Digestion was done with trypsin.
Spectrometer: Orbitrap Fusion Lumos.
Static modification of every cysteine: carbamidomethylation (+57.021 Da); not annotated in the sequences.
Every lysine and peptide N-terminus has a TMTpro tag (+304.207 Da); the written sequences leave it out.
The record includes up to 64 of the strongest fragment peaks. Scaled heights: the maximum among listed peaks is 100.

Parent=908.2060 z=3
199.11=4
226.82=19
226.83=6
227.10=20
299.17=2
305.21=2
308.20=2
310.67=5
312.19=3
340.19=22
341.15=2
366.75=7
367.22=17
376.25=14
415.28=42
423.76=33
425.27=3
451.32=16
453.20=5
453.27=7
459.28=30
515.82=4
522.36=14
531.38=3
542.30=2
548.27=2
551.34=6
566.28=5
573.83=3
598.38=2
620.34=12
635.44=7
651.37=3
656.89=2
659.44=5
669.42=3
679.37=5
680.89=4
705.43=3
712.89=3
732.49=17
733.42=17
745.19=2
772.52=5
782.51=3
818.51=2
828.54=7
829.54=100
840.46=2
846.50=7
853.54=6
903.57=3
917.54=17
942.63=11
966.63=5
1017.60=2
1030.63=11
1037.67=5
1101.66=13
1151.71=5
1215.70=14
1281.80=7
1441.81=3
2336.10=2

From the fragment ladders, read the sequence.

With m/z 908.2060 and charge 3+, the precursor has a neutral mass of 2721.596 Da.

y series, reading in from the C-terminus, initial value water plus a proton (19.018):
y1 451.32: +432.30 = K(+304.21)
y2 522.36: +71.04 = A
y3 635.44: +113.08 = L/I
y4 732.49: +97.05 = P
y5 829.54: +97.05 = P
y6 942.63: +113.09 = L/I
y? 1281.80: +339.17 = a stretch that the mass alone does not identify
From the last y ion to the whole peptide (MH+): 1440.80 = a stretch that the mass alone does not identify

b ladder (N-terminus first), start = proton (1.007):
b1 376.25: +375.24 = A with the terminal +304.21
b3 620.34: +244.09 = possibly M(+15.99) + P
b4 733.42: +113.08 = L/I
b5 846.50: +113.08 = L/I
b6 917.54: +71.04 = A
b7 1030.63: +113.09 = L/I
b8 1101.66: +71.03 = A
b9 1215.70: +114.04 = N
b11 1441.81: +226.11 = possibly E + P

Together the steps give A{244.09}LLALAN{226.11}{339.17}LPPLAK, with each open stretch written as its mass. Each L may be isoleucine.

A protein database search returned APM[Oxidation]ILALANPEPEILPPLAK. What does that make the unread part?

244.09: PM[Oxidation], 244.088 by calculation
226.11: PE, 226.095 by calculation
339.17: PEI, 339.179 by calculation
Whole peptide: calculated 2721.600 Da, measured 2721.596.

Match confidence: 0.99
Peak annotations: y1 at 451.32; y2 at 522.36; y3 at 635.44; y4 at 732.49; y4++ at 366.75; y5 at 829.54; y5++ at 415.28; y6 at 942.63; y9 at 1281.80; b1 at 376.25; b3 at 620.34; b4 at 733.42; b5 at 846.50; b6 at 917.54; b7 at 1030.63; b8 at 1101.66; b9 at 1215.70; b11 at 1441.81; b5-CH4SO at 782.51; b6-CH4SO at 853.54; b7-CH4SO at 966.63; b8-CH4SO at 1037.67; b9-CH4SO at 1151.71; a4 at 705.43; a5 at 818.51; internal PE-CO at 199.11; internal PE at 227.10; internal LAN at 299.17; internal LPP at 308.20; internal PEI at 340.19; internal NPE at 341.15; internal PEPE at 453.20; internal PEIL at 453.27; internal PM[Oxidation]ILA at 542.30; internal PEPEI at 566.28; internal PEPEIL at 679.37; whole tag at 305.21